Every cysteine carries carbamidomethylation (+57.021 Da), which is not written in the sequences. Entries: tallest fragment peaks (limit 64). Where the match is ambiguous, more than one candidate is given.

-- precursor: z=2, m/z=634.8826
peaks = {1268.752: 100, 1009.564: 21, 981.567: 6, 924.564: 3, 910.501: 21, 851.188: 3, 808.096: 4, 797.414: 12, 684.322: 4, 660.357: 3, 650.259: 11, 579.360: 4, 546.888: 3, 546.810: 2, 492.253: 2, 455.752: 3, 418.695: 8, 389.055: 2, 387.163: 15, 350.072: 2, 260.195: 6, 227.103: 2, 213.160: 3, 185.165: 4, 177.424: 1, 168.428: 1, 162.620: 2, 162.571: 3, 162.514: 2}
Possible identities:
  RDDPSLLLVLK 99%
Modified residues: none
Chemical formula: C57H101N15O17
Monoisotopic mass: 1267.7500 Da
Precursor error: +0.5 ppm
Share of listed intensity explained: 75%
Cleavages seen: 5 of 10
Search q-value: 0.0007
Measured neutral mass: 1267.751 Da
Residues whose order the peaks leave open: R1-D3, P4-L6, L10-K11
Ion assignments:
260.20  y(2)+
387.16  b(3)+
455.75  b(8)++
684.32  b(6)+
797.41  b(7)+
910.50  b(8)+
981.57  a(9)+
1009.56  b(9)+
1268.75  prec+

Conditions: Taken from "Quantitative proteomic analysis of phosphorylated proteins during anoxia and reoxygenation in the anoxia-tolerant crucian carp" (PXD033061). The sample was obtained from Carassius carassius. Proteins were subjected to digestion with trypsin. The instrument in this experiment was Q Exactive.